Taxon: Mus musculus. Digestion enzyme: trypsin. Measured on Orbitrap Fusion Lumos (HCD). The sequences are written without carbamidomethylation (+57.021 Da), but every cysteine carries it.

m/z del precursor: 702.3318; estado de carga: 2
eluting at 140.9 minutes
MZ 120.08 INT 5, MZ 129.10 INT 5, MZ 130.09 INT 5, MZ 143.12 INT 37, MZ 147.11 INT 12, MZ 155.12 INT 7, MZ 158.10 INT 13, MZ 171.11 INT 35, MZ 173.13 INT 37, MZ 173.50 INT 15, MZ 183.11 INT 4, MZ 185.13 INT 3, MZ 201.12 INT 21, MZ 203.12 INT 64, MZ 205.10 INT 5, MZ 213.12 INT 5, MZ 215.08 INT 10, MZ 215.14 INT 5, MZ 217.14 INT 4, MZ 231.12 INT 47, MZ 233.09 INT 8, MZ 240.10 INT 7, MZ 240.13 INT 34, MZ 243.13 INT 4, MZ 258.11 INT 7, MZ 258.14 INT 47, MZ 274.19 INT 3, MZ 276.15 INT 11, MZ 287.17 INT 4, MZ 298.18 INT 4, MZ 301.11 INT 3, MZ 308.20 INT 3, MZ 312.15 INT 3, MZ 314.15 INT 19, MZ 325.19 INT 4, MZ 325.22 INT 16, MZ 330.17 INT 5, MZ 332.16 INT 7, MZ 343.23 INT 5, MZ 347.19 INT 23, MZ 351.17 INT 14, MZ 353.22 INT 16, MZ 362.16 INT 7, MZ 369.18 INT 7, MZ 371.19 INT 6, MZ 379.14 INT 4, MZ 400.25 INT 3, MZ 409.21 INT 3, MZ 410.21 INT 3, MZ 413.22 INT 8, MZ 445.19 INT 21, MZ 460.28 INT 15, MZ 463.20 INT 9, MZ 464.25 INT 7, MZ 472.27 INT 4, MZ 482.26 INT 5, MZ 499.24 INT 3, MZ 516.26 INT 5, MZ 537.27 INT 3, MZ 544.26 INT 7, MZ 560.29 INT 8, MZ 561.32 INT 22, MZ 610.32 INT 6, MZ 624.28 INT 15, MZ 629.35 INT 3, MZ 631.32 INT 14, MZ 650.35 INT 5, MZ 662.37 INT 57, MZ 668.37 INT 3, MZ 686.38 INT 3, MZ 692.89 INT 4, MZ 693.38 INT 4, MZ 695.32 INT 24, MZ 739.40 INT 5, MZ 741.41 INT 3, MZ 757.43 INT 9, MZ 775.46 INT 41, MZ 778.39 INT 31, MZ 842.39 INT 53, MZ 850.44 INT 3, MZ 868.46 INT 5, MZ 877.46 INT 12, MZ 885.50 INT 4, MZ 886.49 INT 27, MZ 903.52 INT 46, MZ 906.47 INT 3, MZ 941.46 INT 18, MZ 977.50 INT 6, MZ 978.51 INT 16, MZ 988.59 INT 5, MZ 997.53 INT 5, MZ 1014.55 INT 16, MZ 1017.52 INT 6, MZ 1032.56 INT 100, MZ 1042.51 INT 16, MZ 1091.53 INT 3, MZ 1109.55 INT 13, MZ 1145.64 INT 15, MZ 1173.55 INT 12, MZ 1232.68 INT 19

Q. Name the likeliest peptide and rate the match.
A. MVMTVFACLM[Oxidation]GK
Confidence: near certain, 99%

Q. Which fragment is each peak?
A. 120.08: imm F, 129.10: y(1)-18, 130.09: y(1)-17, 147.11: y(1), 203.12: a(2), 231.12: b(2), 287.17: y(3)-64, 314.15: internal VMT-18, 332.16: internal VMT, 351.17: y(3), 362.16: b(3), 379.14: internal FAC, 400.25: y(4)-64, 445.19: b(4)-18, 463.20: b(4), 464.25: y(4), 544.26: b(5)-18, 560.29: y(5)-64, 624.28: y(5), 631.32: y(6)-64, 695.32: y(6), 778.39: y(7)-64, 842.39: y(7), 877.46: y(8)-64, 941.46: y(8), 978.51: y(9)-64, 1042.51: y(9), 1109.55: y(10)-64, 1173.55: y(10)

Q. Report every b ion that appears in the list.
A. b2, b3 and b4.

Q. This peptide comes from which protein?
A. Plastin-1 (Pls1, Q3V0K9), residues 613 to 624 (other genes whose proteins hold it: 1).

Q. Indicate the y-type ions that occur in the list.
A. y1, y3, y4, y5, y6, y7, y8, y9 and y10.

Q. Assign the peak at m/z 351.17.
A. m/z 351.17: y(3), the last 3 residues (MGK), charge 1+.